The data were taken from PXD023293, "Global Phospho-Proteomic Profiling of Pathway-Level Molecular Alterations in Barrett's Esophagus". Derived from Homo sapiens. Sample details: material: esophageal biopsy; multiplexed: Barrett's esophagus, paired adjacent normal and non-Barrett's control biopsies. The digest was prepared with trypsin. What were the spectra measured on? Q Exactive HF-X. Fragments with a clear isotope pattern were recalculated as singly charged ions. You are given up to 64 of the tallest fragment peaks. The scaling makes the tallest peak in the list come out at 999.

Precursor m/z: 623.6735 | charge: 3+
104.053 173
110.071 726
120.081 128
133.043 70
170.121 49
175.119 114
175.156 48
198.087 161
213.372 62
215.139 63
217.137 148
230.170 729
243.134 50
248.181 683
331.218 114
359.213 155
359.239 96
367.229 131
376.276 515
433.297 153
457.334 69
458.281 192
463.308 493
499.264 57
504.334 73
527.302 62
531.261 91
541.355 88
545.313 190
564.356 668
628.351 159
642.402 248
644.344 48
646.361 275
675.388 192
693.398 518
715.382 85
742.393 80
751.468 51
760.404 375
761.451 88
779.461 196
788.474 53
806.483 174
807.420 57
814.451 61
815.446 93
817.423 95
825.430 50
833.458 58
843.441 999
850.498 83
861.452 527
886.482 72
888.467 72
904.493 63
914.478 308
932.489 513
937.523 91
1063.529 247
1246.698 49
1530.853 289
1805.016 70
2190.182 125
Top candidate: [TMT6plex]-EVSTNTAMIQ[Deamidated]TSK[TMT6plex]
Confidence in the match: near certain
PTMs: a TMT 6/10/11-plex tag on the N-terminus, deamidation on Q10 and a TMT 6/10/11-plex tag on K13 | Matched intensity: 63% | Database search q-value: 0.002 | Neutral mass: 1867.999 Da
Explained peaks: 376.276 -> y1; 463.308 -> y2; 564.356 -> y3; 693.398 -> y4; 806.483 -> y5; 937.523 -> y6; 359.213 -> b1; 458.281 -> b2; 545.313 -> b3; 646.361 -> b4; 760.404 -> b5; 861.452 -> b6; 932.489 -> b7; 1063.529 -> b8; 675.388 -> y4-H2O; 788.474 -> y5-H2O; 527.302 -> b3-H2O; 628.351 -> b4-H2O; 742.393 -> b5-H2O; 843.441 -> b6-H2O; 914.478 -> b7-H2O; 331.218 -> a1; 833.458 -> a6; 904.493 -> a7; 215.139 -> internal IQ[Deamidated]-CO; 243.134 -> internal IQ[Deamidated]; 104.053 -> immonium M; 230.170 -> cleaved tag